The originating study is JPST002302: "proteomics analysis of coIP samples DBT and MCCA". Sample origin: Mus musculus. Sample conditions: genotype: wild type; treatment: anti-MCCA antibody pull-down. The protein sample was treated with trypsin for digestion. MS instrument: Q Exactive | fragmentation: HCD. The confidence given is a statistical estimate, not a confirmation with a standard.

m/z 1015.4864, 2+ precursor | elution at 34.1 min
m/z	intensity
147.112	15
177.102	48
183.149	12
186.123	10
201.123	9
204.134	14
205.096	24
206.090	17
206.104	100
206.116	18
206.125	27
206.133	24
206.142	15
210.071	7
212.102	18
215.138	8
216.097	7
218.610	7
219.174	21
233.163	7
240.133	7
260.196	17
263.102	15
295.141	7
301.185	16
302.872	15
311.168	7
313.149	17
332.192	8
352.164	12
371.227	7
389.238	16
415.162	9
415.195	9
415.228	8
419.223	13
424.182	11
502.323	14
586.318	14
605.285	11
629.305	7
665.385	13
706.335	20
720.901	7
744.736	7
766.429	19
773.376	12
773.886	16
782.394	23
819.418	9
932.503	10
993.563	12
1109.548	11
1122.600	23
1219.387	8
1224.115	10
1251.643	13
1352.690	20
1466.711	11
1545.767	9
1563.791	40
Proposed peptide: GFFDPNTEENLTYLQ(+0.98)LK
Est. probability: 0.99
Competing matches: none
Formula: C93H136N20O31 | Calculated monoisotopic mass: 2028.9680 Da | Precursor mass error: -4.8 ppm | Intensity explained: 39% | Cleavages seen: 13 of 16 | Source protein: Desmoplakin (Dsp, E9Q557) | Location: 2426-2442
Assigned peaks: 147.112 = y1+; 260.196 = y2+; 389.238 = y3+; 502.323 = y4+; 665.385 = y5+; 766.429 = y6+; 993.563 = y8+; 1122.600 = y9+; 1251.643 = y10+; 1352.690 = y11+; 1563.791 = y13+; 782.394 = y13++; 205.096 = b2+; 352.164 = b3+; 371.227 = y3-H2O+; 1545.767 = y13-H2O+; 773.886 = y13-NH3++; 177.102 = a2+; 295.141 = int. PNT-H2O; 313.149 = int. PNT